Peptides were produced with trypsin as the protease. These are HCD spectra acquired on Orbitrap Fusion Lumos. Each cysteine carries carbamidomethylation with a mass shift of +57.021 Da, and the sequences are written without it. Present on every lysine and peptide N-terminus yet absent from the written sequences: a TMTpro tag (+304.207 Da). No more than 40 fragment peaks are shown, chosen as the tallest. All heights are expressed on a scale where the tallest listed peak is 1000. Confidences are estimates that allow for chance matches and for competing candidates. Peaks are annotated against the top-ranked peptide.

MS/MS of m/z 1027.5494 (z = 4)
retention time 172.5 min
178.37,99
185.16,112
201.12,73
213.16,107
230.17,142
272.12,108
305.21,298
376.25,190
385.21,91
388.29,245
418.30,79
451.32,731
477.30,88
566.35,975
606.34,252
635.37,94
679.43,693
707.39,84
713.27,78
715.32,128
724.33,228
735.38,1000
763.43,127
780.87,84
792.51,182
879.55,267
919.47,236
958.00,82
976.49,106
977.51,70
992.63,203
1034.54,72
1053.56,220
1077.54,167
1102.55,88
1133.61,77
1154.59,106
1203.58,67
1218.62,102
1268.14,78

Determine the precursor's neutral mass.
Neutral mass = 4 × (m/z − 1.00728) = 4106.168 Da.

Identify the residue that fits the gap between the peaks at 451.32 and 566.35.
The spacing of 115.03 matches aspartate (D), whose residue mass is 115.03.

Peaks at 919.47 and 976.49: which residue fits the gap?
Between the peaks lies a gap of 57.02, matching glycine (G), for which the residue mass is 57.02.

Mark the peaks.
451.32	y1
566.35	y2
679.43	y3
792.51	y4
879.55	y5
992.63	y6
376.25	b1
477.30	b2
606.34	b3
735.38	b4
919.47	b6
976.49	b7
1077.54	b8
1102.55	b15 2+
1203.58	b17 2+
1053.56	b15-H3PO4 2+
1154.59	b17-H3PO4 2+
1218.62	b18-H3PO4 2+
1268.14	b19-H3PO4 2+
707.39	a4
185.16	int(VL-CO)
201.12	int(LS)
213.16	int(VL)
635.37	int(KSD)
763.43	int(KSDQ)
305.21	cleaved tag

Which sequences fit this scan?
ATEEPSGTGS[Phospho]DELIKSDQVNGVLVLSLLDK
Match probability: 95%

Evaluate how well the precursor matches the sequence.
Taking 1027.5537 as the calculated m/z, the error equals -4.2 ppm.

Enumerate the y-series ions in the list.
y1, y2, y3, y4, y5 and y6.

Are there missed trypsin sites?
n = 1; after K15.